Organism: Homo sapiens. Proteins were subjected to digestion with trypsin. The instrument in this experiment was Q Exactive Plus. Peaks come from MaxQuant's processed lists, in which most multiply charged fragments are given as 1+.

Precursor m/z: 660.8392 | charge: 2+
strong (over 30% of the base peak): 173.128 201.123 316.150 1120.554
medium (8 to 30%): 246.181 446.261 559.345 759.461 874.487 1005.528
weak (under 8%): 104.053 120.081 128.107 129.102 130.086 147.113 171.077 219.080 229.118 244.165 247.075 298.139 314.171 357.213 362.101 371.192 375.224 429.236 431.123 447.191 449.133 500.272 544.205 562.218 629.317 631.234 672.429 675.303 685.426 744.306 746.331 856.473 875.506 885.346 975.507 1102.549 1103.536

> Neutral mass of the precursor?
That works out to 1319.664 Da: (m/z − 1.00728) × 2.

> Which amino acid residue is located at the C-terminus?
The residue is lysine (K).

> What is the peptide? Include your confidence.
1. SLDMDSIIAEVK (prob. 99%)

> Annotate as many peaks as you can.
- 147.113: y1
- 246.181: y2
- 375.224: y3
- 446.261: y4
- 559.345: y5
- 672.429: y6
- 759.461: y7
- 874.487: y8
- 1005.528: y9
- 1120.554: y10
- 201.123: b2
- 316.150: b3
- 447.191: b4
- 562.218: b5
- 129.102: y1-H2O
- 130.086: y1-NH3
- 357.213: y3-H2O
- 429.236: y4-NH3
- 856.473: y8-H2O
- 1102.549: y10-H2O
- 1103.536: y10-NH3
- 298.139: b3-H2O
- 544.205: b5-H2O
- 631.234: b6-H2O
- 173.128: a2
- 219.080: internal-DM-CO
- 229.118: internal-LD
- 247.075: internal-DM
- 314.171: internal-IAE
- 362.101: internal-DMD
- 449.133: internal-DMDS
- 104.053: Imm-M

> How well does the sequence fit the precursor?
That is an error of -0.3 ppm, since the calculated m/z is 660.8394.

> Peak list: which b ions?
b2, b3, b4 and b5.

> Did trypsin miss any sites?
There are none.